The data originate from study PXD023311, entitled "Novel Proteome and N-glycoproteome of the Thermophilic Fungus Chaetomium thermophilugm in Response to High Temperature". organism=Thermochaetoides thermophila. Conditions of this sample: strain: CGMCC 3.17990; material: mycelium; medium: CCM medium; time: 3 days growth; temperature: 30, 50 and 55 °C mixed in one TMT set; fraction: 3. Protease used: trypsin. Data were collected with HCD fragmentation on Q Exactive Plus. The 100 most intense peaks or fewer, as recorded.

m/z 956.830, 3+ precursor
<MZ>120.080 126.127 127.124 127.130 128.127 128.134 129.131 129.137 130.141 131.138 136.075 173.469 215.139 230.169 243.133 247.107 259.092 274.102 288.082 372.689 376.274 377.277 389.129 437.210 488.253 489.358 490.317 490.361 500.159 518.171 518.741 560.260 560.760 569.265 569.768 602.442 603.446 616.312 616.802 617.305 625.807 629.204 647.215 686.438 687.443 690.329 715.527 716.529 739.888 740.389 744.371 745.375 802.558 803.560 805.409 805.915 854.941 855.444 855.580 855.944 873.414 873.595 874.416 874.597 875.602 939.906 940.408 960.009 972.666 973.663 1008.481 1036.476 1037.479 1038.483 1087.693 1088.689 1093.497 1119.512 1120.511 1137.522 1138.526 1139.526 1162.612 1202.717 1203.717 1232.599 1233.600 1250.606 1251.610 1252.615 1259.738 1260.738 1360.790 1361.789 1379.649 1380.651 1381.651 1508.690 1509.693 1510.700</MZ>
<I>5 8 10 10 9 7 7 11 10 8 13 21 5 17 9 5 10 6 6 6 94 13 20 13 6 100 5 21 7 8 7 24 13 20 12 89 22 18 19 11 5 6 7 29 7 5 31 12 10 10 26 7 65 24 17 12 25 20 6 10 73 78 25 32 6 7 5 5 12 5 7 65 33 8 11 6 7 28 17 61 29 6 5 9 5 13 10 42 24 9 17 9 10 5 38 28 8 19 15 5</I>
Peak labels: 126.127 reporter; 127.124 reporter; 127.130 reporter; 128.127 reporter; 128.134 reporter; 129.131 reporter; 129.137 reporter; 130.141 reporter; 131.138 reporter; 136.075 imm Y; 215.139 int TL; 230.169 cleaved tag; 243.133 int LE; 259.092 int EE; 274.102 int TGD; 288.082 int GDD; 376.274 y1; 377.277 y1 isotope; 389.129 int TGDD; 488.253 b2; 489.358 y2; 490.361 y2 isotope; 602.442 y3; 603.446 y3 isotope; 616.312 b3; 715.527 y4; 716.529 y4 isotope; 744.371 b4; 745.375 b4 isotope; 802.558 y5; 803.560 y5 isotope; 855.580 y6-H2O; 873.414 b5; 873.595 y6; 874.416 b5 isotope; 874.597 y6 isotope; 875.602 y6 2nd isotope; 972.666 y7; 973.663 y7 isotope; 1008.481 a6; 1036.476 b6; 1037.479 b6 isotope; 1038.483 b6 2nd isotope; 1087.693 y8; 1088.689 y8 isotope; 1119.512 b7-H2O; 1120.511 b7-H2O isotope; 1137.522 b7; 1138.526 b7 isotope; 1139.526 b7 2nd isotope; 1202.717 y9; 1203.717 y9 isotope; 1232.599 b8-H2O; 1233.600 b8-H2O isotope; 1250.606 b8; 1251.610 b8 isotope; 1252.615 b8 2nd isotope; 1259.738 y10; 1260.738 y10 isotope; 1360.790 y11; 1361.789 y11 isotope; 1379.649 b9; 1380.651 b9 isotope; 1381.651 b9 2nd isotope; 1508.690 b10; 1509.693 b10 isotope; 1510.700 b10 2nd isotope
Top hit: (+229.16)-EEQQEYTLEETGDDVASLLLK(+229.16) - confident, 99%
Molecular formula: C119[13C]8H204N26[15N]2O46
Monoisotopic mass: 2867.4694 Da
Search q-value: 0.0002
Protein: Galactose-1-phosphate uridylyltransferase (CTHT_0036240, G0S7B3)
Protein positions: 84-104
Species: Chaetomium thermophilum
Observed mass: 2867.468 Da